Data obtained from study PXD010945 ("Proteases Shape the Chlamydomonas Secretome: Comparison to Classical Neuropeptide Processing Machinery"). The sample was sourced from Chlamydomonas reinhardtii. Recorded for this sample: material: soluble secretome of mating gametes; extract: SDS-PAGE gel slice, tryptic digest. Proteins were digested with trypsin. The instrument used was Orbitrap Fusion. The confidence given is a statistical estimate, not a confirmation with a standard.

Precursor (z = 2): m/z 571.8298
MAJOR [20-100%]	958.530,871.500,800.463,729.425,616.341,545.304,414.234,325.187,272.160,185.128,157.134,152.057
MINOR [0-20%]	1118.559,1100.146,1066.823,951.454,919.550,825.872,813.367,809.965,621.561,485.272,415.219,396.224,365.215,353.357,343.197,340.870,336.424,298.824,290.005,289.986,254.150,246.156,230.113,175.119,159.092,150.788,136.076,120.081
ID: ALSAALAGLEAR
Confidence: 99%
Mods: none; Theoretical neutral mass: 1141.6455 Da; Mass error: -0.4 ppm; Explained intensity: 69%; Bond coverage: 8 of 11; Residues the ladder does not order: A1-L2, G8-E10
Annotation:
y6+ 616.341
y10+ 958.530
y7+ 729.425
y5+ 545.304
a2+ 157.134
y8+ 800.463
y9+ 871.500
b5+ 414.234
b4-H2O+ 325.187
b3+ 272.160
b2+ 185.128
SAA internal 230.113
y1+ 175.119
y2+ 246.156
b3-H2O+ 254.150
b5-H2O+ 396.224
y7++ 365.215
b4+ 343.197